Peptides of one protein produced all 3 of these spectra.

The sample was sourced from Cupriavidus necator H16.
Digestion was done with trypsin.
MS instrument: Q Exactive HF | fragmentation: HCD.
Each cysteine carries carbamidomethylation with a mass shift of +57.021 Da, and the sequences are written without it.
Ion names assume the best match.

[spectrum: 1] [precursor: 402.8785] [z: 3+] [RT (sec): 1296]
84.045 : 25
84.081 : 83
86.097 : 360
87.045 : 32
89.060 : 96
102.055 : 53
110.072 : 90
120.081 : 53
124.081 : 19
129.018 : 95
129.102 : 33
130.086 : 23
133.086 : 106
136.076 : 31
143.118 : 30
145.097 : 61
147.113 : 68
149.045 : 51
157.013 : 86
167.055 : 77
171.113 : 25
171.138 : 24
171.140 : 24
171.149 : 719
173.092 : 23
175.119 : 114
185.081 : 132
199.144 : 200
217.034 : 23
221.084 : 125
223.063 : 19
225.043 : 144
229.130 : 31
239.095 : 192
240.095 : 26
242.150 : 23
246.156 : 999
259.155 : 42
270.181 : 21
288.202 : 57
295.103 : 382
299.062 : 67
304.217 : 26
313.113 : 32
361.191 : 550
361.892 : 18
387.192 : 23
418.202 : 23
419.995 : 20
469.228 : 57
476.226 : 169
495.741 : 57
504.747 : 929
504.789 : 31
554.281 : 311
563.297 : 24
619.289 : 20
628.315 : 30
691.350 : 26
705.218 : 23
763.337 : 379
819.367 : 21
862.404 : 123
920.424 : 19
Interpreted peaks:
| m/z | ion |
|---|---|
| 175.119 | y_1 +R |
| 246.156 | y_2 +A |
| 418.202 | y_4 +GD |
| 361.191 | y_6 2+ +FR |
| 469.228 | y_8 2+ +TD |
| 504.747 | y_9 2+ +A |
| 554.281 | y_10 2+ +V |
| 199.144 | b_2 +VV |
| 270.181 | b_3 +A |
| 229.130 | y_2-NH3 |
| 819.367 | y_7-NH3 |
| 920.424 | y_8-NH3 |
| 495.741 | y_9-H2O 2+ |
| 171.149 | a_2 |
| 143.118 | internal VA-CO |
| 145.097 | internal AT-CO |
| 171.113 | internal VA |
| 173.092 | internal AT |
| 476.226 | internal DFRG |
| 120.081 | imm. F |
Peptide call: VVATDFRGDAR
Match probability: 99%

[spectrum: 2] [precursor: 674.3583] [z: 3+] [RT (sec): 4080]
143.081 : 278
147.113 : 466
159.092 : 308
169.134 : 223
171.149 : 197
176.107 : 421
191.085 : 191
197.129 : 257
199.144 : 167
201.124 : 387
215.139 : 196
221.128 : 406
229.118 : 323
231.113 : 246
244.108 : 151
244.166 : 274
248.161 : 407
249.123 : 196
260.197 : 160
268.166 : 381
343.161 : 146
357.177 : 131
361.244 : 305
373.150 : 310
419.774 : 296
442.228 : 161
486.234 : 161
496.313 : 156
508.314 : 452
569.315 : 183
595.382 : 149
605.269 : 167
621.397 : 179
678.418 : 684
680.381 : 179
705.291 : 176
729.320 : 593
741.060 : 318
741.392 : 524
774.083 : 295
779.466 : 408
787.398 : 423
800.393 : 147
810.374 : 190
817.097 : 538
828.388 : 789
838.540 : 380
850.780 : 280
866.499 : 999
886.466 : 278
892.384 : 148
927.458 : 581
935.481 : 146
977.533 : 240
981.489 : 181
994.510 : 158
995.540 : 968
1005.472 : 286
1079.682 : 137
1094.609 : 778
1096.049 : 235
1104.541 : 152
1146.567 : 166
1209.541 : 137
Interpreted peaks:
| m/z | ion |
|---|---|
| 147.113 | y_1 +K |
| 248.161 | y_2 +T |
| 361.244 | y_3 +L |
| 508.314 | y_4 +F |
| 621.397 | y_5 +I |
| 678.418 | y_6 +G |
| 779.466 | y_7 +T |
| 866.499 | y_8 +S |
| 995.540 | y_9 +E |
| 1094.609 | y_10 +V |
| 244.108 | b_2 +WG |
| 373.150 | b_3 +E |
| 486.234 | b_4 +I |
| 729.320 | b_7 +GAD |
| 828.388 | b_8 +V |
| 927.458 | b_9 +V |
| 977.533 | y_9-H2O |
| 810.374 | b_8-H2O |
| 800.393 | a_8 |
| 171.149 | internal VV-CO |
| 197.129 | internal LT-H2O |
| 199.144 | internal VV |
| 201.124 | internal VE-CO |
| 215.139 | internal LT |
| 229.118 | internal VE |
| 343.161 | internal GADV |
| 357.177 | internal GEIG |
| 159.092 | imm. W |
Peptide call: WGEIGADVVVESTGIFLTK
Match probability: 99%

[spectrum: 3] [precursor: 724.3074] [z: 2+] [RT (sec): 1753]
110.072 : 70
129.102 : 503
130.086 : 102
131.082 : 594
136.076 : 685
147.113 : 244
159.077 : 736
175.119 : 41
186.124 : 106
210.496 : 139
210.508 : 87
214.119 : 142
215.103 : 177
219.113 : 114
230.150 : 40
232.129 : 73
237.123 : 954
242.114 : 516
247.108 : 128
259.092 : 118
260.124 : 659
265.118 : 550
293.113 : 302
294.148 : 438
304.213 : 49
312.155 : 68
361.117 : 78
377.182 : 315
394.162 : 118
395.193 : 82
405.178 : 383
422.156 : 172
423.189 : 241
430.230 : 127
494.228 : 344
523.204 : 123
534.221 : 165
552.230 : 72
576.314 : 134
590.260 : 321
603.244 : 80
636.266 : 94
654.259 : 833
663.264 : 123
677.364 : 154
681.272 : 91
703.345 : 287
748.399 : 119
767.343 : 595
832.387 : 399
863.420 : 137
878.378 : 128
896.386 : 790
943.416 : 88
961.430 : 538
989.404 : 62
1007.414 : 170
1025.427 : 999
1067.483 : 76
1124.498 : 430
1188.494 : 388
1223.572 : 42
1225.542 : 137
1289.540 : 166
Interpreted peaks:
| m/z | ion |
|---|---|
| 147.113 | y_1 +K |
| 294.148 | y_2 +M[Oxidation] |
| 494.228 | y_4 +AE |
| 654.259 | y_5 +C |
| 767.343 | y_6 +I |
| 896.386 | y_7 +E |
| 1188.494 | y_9 +YE |
| 1289.540 | y_10 +T |
| 159.077 | b_2 +SA |
| 260.124 | b_3 +T |
| 423.189 | b_4 +Y |
| 552.230 | b_5 +E |
| 681.272 | b_6 +E |
| 1025.427 | b_9 +ICA |
| 129.102 | y_1-H2O |
| 130.086 | y_1-NH3 |
| 230.150 | y_2-CH4SO |
| 430.230 | y_4-CH4SO |
| 590.260 | y_5-CH4SO |
| 703.345 | y_6-CH4SO |
| 832.387 | y_7-CH4SO |
| 878.378 | y_7-H2O |
| 961.430 | y_8-CH4SO |
| 1124.498 | y_9-CH4SO |
| 1225.542 | y_10-CH4SO |
| 636.266 | y_10-H2O 2+ |
| 242.114 | b_3-H2O |
| 405.178 | b_4-H2O |
| 534.221 | b_5-H2O |
| 663.264 | b_6-H2O |
| 1007.414 | b_9-H2O |
| 131.082 | a_2 |
| 232.129 | a_3 |
| 395.193 | a_4 |
| 237.123 | internal TY-CO |
| 247.108 | internal TY-H2O |
| 259.092 | internal EE |
| 265.118 | internal TY |
| 293.113 | internal YE |
| 361.117 | internal CAE |
| 394.162 | internal TYE |
| 422.156 | internal YEE |
| 523.204 | internal TYEE |
| 136.076 | imm. Y |
Peptide call: SATYEEICAEM[Oxidation]K
Match probability: 99%

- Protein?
  Glyceraldehyde-3-phosphate dehydrogenase (gapA, Q0K700).

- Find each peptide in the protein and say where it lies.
  WGEIGADVVVESTGIFLTK (86-104), SATYEEICAEMK (251-262), VVATDFRGDAR (280-290).

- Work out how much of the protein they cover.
  Covered residues: 42/332 (13%).